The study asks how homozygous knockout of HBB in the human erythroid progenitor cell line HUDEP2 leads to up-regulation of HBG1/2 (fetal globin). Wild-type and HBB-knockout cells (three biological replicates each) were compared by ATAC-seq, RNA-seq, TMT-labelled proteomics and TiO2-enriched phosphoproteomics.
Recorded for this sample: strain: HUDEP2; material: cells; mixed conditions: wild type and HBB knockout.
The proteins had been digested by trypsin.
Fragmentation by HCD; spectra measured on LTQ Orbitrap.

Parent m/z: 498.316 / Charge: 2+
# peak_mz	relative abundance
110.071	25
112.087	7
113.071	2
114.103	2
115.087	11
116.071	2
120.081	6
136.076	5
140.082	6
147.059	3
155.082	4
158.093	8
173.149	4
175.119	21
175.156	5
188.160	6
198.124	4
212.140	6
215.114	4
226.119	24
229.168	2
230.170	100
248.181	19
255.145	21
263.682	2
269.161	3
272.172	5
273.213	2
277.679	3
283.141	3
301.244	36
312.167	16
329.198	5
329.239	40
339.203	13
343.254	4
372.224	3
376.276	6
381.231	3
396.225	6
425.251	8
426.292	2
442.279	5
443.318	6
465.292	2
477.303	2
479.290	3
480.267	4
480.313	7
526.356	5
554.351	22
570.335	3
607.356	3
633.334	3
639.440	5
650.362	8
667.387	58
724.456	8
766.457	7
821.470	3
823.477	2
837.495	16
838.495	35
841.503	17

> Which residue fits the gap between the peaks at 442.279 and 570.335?
Gap: 128.056 | Match: glutamine (Q) | Residue mass: 128.059

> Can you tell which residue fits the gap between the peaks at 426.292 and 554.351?
Peak-to-peak difference 128.059; matches glutamine (Q), residue mass 128.059.

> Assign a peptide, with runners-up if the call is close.
#1 [TMT6plex]-VPQLGPR [confident]

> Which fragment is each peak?
whole tag 230.170, y6 667.387, b1 329.239, a1 301.244, b3 554.351, y2-NH3 255.145, y1 175.119, y3-NH3 312.167, int(PQL) 339.203, y1-NH3 158.093, y6-NH3 650.362, b5 724.456, y4-NH3 425.251, imm. R-NH3 112.087, int(PQLG) 396.225, y4 442.279, y2 272.172, a3 526.356, y5 570.335, b2 426.292

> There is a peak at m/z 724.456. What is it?
The ion observed at m/z 724.456 is b5. It represents the first 5 residues (VPQLG), charge 1+.

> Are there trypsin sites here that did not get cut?
It has none.

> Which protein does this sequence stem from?
MAP kinase-activating death domain protein (MADD, Q8WXG6), residues 1088 to 1094.

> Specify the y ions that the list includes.
y1, y2, y4, y5 and y6.